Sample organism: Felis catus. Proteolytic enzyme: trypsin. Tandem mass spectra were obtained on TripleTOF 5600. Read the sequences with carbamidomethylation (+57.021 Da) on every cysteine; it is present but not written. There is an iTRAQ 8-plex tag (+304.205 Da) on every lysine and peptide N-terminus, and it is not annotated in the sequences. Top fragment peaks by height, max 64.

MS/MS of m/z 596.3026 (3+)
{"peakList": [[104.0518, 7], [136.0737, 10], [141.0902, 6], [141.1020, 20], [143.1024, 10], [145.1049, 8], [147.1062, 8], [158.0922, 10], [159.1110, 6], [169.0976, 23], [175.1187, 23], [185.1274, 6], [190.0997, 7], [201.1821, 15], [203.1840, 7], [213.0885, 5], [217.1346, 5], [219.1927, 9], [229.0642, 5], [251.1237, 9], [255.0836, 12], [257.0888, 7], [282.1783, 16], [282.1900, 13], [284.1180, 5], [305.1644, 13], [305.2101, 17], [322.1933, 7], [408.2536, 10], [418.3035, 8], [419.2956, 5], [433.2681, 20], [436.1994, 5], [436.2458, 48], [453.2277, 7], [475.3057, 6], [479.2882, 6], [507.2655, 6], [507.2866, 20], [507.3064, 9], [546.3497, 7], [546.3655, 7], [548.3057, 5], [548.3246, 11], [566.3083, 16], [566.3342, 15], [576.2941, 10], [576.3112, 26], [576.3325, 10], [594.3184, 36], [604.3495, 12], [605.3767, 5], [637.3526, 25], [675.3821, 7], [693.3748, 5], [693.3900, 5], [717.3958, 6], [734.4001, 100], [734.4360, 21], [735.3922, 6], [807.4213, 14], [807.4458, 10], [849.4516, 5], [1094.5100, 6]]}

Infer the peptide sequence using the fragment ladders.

The precursor, m/z 596.3026 with charge state 3+, has neutral mass 1785.886 Da.

y ladder, starting at 19.018 for water plus a proton, read from the C-terminus:
y1 175.1187: +156.1009 = R
y2 322.1933: +147.0746 = F
y3 453.2277: +131.0344 = M
y4 566.3083: +113.0806 = L/I
y5 637.3526: +71.0443 = A
y6 734.4001: +97.0475 = P
y? 1094.5100: +360.1099 = residues left unassigned
MH+ minus the last y ion: 692.38 = residues left unassigned

b series read N-terminus first; origin at a proton (1.007):
b1 436.2458: +435.2385 = M with the terminal +304.21
b2 507.2866: +71.0408 = A
b3 594.3184: +87.0318 = S
b4 693.3900: +99.0716 = V
b5 807.4458: +114.0558 = N

Across the two ladders, b 807.4458 to the complement of y 734.4001: 246.05 = possibly D + M (order not shown)

Sequence with mass gaps: MASVN<gap 246.05>PALMFR. L = Leu or Ile.

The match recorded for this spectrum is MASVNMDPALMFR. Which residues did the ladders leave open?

246.05: MD, 246.067 by calculation
The peptide's calculated mass is 1785.888 Da.

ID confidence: 99%
Peaks accounted for: 734.4001 [y6], 436.2458 [b1], 594.3184 [b3], 576.3112 [b3-H2O], 637.3526 [y5], 169.0976 [internal PA], 175.1187 [y1], 141.1020 [internal PA-CO], 507.2866 [b2], 305.2101 [cleaved tag], 566.3083 [y4], 282.1783 [internal PAL], 566.3342 [a3], 305.1644 [y2-NH3], 807.4458 [b5], 408.2536 [a1], 158.0922 [y1-NH3], 322.1933 [y2], 453.2277 [y3], 104.0518 [imm M], 675.3821 [b4-H2O], 479.2882 [a2], 1094.5100 [y9], 185.1274 [internal AL], 213.0885 [internal DP], 693.3900 [b4], 436.1994 [y3-NH3]